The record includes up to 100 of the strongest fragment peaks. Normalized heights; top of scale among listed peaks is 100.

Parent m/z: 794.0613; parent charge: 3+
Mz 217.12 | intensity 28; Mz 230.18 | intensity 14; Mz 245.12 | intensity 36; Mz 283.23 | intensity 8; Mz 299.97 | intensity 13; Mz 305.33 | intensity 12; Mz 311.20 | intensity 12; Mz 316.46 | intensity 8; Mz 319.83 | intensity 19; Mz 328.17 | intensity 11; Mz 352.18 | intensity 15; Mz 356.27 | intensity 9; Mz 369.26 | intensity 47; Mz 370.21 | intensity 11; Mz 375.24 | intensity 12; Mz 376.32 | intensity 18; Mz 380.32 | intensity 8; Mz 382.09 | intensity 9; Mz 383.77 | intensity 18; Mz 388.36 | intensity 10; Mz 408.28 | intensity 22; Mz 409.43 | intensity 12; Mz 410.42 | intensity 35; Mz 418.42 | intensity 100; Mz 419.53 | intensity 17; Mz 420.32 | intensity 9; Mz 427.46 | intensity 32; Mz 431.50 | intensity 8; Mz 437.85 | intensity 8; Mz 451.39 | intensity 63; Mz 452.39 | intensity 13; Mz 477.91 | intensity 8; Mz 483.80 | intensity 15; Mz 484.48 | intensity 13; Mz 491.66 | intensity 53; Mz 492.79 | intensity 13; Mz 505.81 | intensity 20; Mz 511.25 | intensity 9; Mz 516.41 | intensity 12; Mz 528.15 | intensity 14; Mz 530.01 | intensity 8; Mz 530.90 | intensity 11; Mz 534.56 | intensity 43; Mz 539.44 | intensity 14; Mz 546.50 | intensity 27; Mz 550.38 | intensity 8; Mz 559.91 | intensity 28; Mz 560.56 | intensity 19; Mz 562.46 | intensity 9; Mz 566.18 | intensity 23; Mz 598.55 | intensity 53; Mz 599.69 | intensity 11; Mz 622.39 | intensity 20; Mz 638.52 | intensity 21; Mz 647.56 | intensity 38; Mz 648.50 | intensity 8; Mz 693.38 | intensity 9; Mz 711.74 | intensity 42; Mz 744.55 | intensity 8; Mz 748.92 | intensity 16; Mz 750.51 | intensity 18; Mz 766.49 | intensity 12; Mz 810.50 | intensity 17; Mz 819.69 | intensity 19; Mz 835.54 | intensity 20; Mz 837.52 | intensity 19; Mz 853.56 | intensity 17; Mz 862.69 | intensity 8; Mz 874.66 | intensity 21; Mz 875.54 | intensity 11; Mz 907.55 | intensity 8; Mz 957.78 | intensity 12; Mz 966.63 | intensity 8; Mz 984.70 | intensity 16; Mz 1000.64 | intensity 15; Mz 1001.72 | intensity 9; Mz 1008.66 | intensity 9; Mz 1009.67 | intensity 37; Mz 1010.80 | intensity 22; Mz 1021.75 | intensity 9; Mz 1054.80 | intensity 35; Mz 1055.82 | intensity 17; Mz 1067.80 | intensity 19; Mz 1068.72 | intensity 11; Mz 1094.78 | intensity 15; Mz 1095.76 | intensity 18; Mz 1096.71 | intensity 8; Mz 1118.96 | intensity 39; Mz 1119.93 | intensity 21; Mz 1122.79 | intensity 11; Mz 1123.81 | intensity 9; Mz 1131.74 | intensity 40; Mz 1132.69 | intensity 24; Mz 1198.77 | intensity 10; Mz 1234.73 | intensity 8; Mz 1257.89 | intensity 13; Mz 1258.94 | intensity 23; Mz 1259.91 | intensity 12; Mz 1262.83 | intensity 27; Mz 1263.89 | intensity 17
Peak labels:
* 451.39 = y1
* 452.39 = y1 13C
* 491.66 = b2
* 492.79 = b2 13C
* 598.55 = y2
* 599.69 = y2 13C
* 711.74 = y3
* 750.51 = b4
* 819.69 = b5-H2O
* 835.54 = b11 2+
* 837.52 = b5
* 874.66 = y4
* 875.54 = y4 13C
* 966.63 = b6-H2O
* 984.70 = b6
* 1021.75 = y5
* 1118.96 = y6
* 1119.93 = y6 13C
* 1131.74 = b7
* 1132.69 = b7 13C
* 1262.83 = b8
* 1263.89 = b8 13C
Putative peptide: [TMTpro]-DAMQSFM[Oxidation]MPFYLM[Oxidation]K[TMTpro]
Estimated probability: 0.80
Lower-ranked matches: [TMTpro]-DAM[Oxidation]QSFMMPFYLM[Oxidation]K[TMTpro] 0.15
Localization is not certain.
From protein: WW domain-binding protein 2 (Wbp2, P97765) | Position in protein: 65-78 | Measured neutral mass: 2379.162 Da

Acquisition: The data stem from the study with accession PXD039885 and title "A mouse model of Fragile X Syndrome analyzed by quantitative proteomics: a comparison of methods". Source species: Mus musculus. The study compares seven quantitative proteomics strategies (label-free DDA, BoxCar, DIA, and several TMTpro methods including MS2, SPS-MS3, real-time search and complementary ion quantification) on cerebellum from wild type and Fmr1 knockout mice, a model of Fragile X Syndrome. Four biological replicates per genotype, each pooled from three mice, were prepared. In TMT runs all samples of both genotypes are multiplexed in one run. Conditions of this sample: material: cerebellum; tmt mix: wild type and Fmr1 knockout. Protein cleavage by trypsin. Fragmentation was carried out by HCD, with Orbitrap Eclipse as the instrument. Fragment m/z values are accurate only to about 0.5.